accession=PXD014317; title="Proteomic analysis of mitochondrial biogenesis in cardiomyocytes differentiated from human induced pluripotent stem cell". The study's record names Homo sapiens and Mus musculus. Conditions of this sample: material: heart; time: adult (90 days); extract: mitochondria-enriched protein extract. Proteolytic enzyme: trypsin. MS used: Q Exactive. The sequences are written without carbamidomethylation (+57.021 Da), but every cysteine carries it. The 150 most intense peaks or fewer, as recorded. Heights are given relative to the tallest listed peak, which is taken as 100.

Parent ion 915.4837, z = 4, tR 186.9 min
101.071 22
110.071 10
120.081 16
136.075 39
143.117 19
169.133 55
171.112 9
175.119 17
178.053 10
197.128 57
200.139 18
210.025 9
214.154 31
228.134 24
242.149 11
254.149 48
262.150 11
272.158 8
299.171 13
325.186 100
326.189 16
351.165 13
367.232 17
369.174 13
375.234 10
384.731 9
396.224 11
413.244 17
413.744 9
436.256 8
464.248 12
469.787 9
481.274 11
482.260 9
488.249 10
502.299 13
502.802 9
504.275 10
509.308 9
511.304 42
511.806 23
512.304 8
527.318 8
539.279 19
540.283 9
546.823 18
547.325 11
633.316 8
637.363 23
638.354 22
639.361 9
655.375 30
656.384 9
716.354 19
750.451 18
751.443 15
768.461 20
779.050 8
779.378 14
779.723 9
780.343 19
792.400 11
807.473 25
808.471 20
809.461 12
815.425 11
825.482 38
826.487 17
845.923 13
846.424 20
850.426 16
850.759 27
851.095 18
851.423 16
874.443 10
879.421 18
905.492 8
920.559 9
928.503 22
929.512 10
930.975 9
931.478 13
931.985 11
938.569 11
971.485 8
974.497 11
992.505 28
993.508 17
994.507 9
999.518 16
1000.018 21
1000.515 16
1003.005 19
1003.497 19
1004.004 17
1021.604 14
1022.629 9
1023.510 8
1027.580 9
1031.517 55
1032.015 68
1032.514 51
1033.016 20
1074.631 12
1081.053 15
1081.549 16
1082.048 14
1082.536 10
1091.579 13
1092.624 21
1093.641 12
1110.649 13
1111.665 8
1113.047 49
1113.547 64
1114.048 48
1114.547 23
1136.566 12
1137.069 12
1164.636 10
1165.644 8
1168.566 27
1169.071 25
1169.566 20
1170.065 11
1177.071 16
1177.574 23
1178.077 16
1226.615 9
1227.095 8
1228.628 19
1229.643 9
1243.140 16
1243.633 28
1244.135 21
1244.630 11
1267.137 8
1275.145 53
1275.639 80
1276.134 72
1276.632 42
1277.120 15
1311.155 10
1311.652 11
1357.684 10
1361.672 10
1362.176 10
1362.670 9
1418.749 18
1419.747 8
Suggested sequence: QLGSLGVLGITAPVQYGGSGLGYLEHVLVM[+15.9949]EEISR
Confidence in the match: 99%
Modifications: oxidation on M30
Formula: C163H264N42O51S
Theoretical neutral mass: 3657.9076 Da
Precursor mass error: -0.5 ppm
Intensity explained: 78%
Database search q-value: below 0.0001
Protein's organism: Mus musculus
Ion assignments: 101.071: a_1; 110.071: imm H; 136.075: imm Y; 143.117: int LG-CO; 169.133: int PV-CO; 171.112: int LG; 175.119: y_1; 197.128: int PV; 200.139: int VQ-CO; 214.154: a_2; 228.134: int VQ; 242.149: b_2; 254.149: int GIT-H2O; 262.150: y_2; 272.158: int GIT; 299.171: b_3; 325.186: int PVQ; 326.189: int PVQ iso1; 369.174: b_4-NH3; 375.234: y_3; 396.224: int APVQ; 481.274: b_5-H2O; 482.260: b_5-NH3; 488.249: y_8-NH3 2+; 504.275: y_4; 539.279: b_6-NH3; 540.283: b_6-NH3 iso1; 633.316: y_5; 637.363: b_7-H2O; 638.354: b_7-NH3; 639.361: b_7-NH3 iso1; 655.375: b_7; 656.384: b_7 iso1; 716.354: y_6-CH4SO; 750.451: b_8-H2O; 751.443: b_8-NH3; 768.461: b_8; 807.473: b_9-H2O; 808.471: b_9-H2O iso1; 815.425: y_7-CH4SO; 825.482: b_9; 826.487: b_9 iso1; 845.923: y_14 2+; 846.424: y_14 2+ iso1; 850.426: y_23 3+; 850.759: y_23 3+ iso1; 851.095: y_23 3+ iso2; 851.423: y_23 3+ iso3; 879.421: y_7; 920.559: b_10-H2O; 928.503: y_8-CH4SO; 929.512: y_8-CH4SO iso1; 930.975: y_16 2+; 931.478: y_16 2+ iso1; 931.985: y_16 2+ iso2; 938.569: b_10; 974.497: y_17 2+; 992.505: y_8; 993.508: y_8 iso1; 994.507: y_8 iso2; 999.518: y_19-CH4SO 2+; 1000.018: y_19-CH4SO 2+ iso1; 1000.515: y_19-CH4SO 2+ iso2; 1003.005: y_18 2+; 1021.604: b_11-H2O; 1027.580: y_9-CH4SO; 1031.517: y_19 2+; 1032.015: y_19 2+ iso1; 1032.514: y_19 2+ iso2; 1033.016: y_19 2+ iso3; 1081.053: y_20-CH4SO 2+; 1081.549: y_20-CH4SO 2+ iso1; 1082.048: y_20-CH4SO 2+ iso2; 1091.579: y_9; 1110.649: b_12; 1113.047: y_20 2+; 1113.547: y_20 2+ iso1; 1114.048: y_20 2+ iso2; 1114.547: y_20 2+ iso3; 1164.636: y_10-CH4SO; 1165.644: y_10-CH4SO iso1; 1168.566: y_21-NH3 2+; 1169.071: y_21-NH3 2+ iso1; 1169.566: y_21-NH3 2+ iso2; 1170.065: y_21-NH3 2+ iso3; 1177.071: y_21 2+; 1177.574: y_21 2+ iso1; 1178.077: y_21 2+ iso2; 1226.615: y_22 2+; 1228.628: y_10; 1243.140: y_23-CH4SO 2+; 1243.633: y_23-CH4SO 2+ iso1; 1244.135: y_23-CH4SO 2+ iso2; 1244.630: y_23-CH4SO 2+ iso3; 1275.145: y_23 2+; 1275.639: y_23 2+ iso1; 1276.134: y_23 2+ iso2; 1276.632: y_23 2+ iso3; 1357.684: y_11